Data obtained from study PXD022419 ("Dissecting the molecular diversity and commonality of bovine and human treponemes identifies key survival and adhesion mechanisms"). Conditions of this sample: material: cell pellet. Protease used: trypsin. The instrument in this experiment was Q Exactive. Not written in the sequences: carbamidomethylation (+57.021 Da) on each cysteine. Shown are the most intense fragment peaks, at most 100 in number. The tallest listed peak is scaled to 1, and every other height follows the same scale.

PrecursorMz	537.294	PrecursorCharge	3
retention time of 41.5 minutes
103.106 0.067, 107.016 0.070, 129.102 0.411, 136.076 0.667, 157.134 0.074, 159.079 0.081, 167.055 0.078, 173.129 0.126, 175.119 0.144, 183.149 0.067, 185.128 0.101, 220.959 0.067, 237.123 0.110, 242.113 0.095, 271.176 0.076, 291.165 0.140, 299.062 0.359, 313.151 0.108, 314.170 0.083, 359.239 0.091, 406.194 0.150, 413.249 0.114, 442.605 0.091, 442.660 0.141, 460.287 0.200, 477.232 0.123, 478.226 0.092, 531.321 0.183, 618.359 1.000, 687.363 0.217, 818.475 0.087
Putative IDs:
1) GNKIDTYSISATAIR [fairly high, 90%]
Chemical formula: C69H116N20O24 | Theoretical neutral mass: 1608.8471 Da | Explained intensity: 51% | Bonds covered: 7 of 14 | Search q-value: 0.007 | From protein: Uncharacterized protein (HMPREF9195_01993, A0AA87NP83) | Observed mass: 1608.860 Da | Order not shown by the fragments: G1-I4, D5-Y7, S8-I9, A13-I14
Peak labels:
m/z 136.08: Y immonium
m/z 157.13: int(AI-CO)
m/z 175.12: y1
m/z 185.13: int(AI)
m/z 271.18: y2-NH3
m/z 359.24: y3
m/z 413.25: b4
m/z 460.29: y4
m/z 531.32: y5
m/z 618.36: y6
m/z 818.48: y8